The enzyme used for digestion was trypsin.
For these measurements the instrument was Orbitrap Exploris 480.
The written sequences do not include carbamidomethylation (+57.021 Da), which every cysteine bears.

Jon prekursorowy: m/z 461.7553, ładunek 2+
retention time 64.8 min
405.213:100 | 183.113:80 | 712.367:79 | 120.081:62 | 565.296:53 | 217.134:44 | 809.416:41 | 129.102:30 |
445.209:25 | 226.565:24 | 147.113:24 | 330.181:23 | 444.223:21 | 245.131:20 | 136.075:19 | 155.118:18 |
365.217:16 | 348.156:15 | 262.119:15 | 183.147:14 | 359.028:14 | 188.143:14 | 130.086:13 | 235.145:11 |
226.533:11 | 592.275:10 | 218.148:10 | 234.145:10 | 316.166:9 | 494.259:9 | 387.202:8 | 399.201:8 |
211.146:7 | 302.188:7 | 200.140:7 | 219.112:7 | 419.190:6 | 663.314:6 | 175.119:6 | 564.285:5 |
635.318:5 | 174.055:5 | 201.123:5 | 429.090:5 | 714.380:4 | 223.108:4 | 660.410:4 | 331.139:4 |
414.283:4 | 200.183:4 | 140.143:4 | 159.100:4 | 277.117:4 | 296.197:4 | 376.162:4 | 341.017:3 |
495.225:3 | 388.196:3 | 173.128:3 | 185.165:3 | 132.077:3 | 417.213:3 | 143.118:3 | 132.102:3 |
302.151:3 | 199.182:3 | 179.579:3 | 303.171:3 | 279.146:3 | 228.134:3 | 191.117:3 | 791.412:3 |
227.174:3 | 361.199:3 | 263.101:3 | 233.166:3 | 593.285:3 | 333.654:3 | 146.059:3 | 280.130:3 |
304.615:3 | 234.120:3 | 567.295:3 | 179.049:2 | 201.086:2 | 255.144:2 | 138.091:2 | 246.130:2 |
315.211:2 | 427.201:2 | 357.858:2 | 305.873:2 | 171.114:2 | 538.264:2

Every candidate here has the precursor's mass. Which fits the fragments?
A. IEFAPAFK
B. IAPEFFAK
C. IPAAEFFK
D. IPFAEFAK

D, which is IPFAEFAK. Matched b and y ions per candidate: 4 for A, 5 for B, 5 for C and 9 for D.

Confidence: 0.99
Fragment annotation: {"120.081": "immonium F", "129.102": "y1-H2O", "130.086": "y1-NH3", "147.113": "y1", "183.147": "a2", "191.117": "FA-CO internal", "200.140": "y2-H2O", "201.086": "AE internal", "201.123": "y2-NH3", "211.146": "b2", "218.148": "y2", "219.112": "FA internal", "277.117": "EF internal", "316.166": "PFA internal", "348.156": "FAE internal", "365.217": "y3", "405.213": "y7^2", "419.190": "AEFA internal", "445.209": "PFAE internal", "494.259": "y4", "495.225": "FAEF internal", "565.296": "y5", "592.275": "PFAEF internal", "663.314": "PFAEFA internal", "712.367": "y6", "791.412": "y7-H2O", "809.416": "y7"}